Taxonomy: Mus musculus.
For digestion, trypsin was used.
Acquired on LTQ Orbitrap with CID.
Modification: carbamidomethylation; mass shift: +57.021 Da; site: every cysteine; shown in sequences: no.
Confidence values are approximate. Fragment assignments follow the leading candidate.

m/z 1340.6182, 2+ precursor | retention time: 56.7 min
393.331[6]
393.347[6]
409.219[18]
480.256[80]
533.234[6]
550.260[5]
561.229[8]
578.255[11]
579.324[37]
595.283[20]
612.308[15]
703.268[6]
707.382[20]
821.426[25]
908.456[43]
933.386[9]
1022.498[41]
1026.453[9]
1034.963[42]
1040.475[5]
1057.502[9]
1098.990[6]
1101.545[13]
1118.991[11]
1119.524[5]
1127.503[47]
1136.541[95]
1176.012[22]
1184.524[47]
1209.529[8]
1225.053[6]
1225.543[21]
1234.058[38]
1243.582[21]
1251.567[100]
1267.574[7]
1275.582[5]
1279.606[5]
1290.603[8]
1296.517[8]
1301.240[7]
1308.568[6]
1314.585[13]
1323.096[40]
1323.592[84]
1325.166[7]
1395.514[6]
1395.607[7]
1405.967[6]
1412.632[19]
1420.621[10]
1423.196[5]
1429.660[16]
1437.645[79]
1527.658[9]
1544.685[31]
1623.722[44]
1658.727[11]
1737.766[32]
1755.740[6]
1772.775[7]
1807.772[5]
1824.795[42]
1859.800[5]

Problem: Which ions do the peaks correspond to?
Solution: y3 +FSR at 409.22 | y4 +A at 480.26 | y5 +V at 579.32 | y6 +Q at 707.38 | y7 +N at 821.43 | y8 +S at 908.46 | y9 +N at 1022.50 | y10 +N at 1136.54 | y11 +D at 1251.57 | y12 +W at 1437.65 | y13 +W at 1623.72 | y14 +N at 1737.77 | y15 +S at 1824.80 | y17²⁺ +PF at 1034.96 | y18²⁺ +Q at 1098.99 | y19²⁺ +G at 1127.50 | y20²⁺ +N at 1184.52 | y21²⁺ +V at 1234.06 | b6 at 612.31 | b10 at 1057.50 | b11 +W at 1243.58 | b12 +W at 1429.66 | b13 +D at 1544.69 | b14 +N at 1658.73 | b15 +N at 1772.78 | b16 +S at 1859.80 | y10-NH3 at 1119.52 | y12-NH3 at 1420.62 | y15-NH3 at 1807.77 | y17-NH3²⁺ at 1026.45 | y19-NH3²⁺ at 1118.99 | y20-NH3²⁺ at 1176.01 | y21-H2O²⁺ at 1225.05 | y21-NH3²⁺ at 1225.54 | b6-NH3 at 595.28 | b10-NH3 at 1040.48 | b12-NH3 at 1412.63 | b13-NH3 at 1527.66 | b15-NH3 at 1755.74

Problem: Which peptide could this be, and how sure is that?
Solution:
1) NVVNGQPFSNWWDNNSNQVAFSR, very strong

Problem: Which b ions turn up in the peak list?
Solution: b6, b10, b11, b12, b13, b14, b15 and b16.

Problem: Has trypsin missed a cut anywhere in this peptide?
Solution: Zero missed sites.

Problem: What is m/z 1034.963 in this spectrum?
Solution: Ion y17²⁺ is the peak at m/z 1034.963: the last 17 residues (PFSNWWDNNSNQVAFSR), charge 2+.